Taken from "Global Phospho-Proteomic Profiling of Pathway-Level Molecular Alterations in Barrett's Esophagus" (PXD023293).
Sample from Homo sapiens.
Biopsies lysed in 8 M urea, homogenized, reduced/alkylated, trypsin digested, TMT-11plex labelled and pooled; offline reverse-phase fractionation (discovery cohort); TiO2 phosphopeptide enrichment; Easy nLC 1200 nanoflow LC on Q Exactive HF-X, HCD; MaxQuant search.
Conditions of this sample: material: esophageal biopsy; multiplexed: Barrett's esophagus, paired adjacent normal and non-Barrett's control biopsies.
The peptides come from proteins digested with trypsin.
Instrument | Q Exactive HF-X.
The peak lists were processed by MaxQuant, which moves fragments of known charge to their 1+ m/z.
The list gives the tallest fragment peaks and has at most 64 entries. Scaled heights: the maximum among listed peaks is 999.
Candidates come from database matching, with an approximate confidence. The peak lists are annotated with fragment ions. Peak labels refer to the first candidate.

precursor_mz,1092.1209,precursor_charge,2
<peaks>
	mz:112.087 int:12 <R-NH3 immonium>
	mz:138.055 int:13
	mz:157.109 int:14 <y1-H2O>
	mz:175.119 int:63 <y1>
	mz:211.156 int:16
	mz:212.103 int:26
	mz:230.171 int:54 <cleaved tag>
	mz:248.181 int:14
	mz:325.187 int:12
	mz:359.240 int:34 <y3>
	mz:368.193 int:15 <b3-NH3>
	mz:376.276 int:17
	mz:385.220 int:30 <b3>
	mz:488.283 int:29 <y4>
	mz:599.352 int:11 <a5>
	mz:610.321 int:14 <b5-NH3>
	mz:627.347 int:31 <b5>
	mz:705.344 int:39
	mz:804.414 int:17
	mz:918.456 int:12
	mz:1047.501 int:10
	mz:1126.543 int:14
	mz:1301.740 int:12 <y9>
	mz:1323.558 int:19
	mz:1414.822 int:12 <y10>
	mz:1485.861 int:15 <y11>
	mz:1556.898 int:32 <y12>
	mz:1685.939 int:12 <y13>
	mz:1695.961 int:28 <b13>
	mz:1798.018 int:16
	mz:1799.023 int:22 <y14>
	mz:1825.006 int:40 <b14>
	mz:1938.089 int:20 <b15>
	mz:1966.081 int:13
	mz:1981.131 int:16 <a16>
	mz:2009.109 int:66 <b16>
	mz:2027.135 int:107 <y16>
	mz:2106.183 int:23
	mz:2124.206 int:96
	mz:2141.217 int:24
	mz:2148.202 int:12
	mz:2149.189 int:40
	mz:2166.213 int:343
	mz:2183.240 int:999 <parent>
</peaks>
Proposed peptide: RVELEAALQQAK(tmt)EELAR
Posterior probability: 99%
Competing matches: none close
Modified residues: a TMT 6/10/11-plex tag on K12 | Formula: C91[13C]4H164N27[15N]O30 | Matched intensity: 68% | Bonds covered: 11 of 16 | Taxon: Homo sapiens | Neutral mass: 2182.227 Da | Stretches of unproven order: V2-E3, Q9-E13